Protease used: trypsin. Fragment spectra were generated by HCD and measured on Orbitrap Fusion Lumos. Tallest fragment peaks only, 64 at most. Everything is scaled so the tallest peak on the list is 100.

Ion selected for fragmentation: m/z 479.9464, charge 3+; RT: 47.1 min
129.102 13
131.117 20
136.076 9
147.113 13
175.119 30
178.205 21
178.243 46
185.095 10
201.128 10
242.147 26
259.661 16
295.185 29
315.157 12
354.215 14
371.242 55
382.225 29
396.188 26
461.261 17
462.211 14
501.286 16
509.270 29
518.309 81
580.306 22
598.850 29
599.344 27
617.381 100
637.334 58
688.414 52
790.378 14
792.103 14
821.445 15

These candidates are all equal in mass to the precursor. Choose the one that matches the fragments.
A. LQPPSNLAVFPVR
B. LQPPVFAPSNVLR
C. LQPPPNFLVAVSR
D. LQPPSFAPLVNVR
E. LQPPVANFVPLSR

A

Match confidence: 99%
Assigned peaks: y5 (617.381), y4 (518.309), b6 (637.334), y3 (371.242), y6 (688.414), y1 (175.119), PPSNL internal (509.270), y11^2 (598.850), b2 (242.147), PPSN internal (396.188), PPSNLA internal (580.306), y4-NH3 (501.286), y4^2 (259.661), b8 (821.445), y3-NH3 (354.215)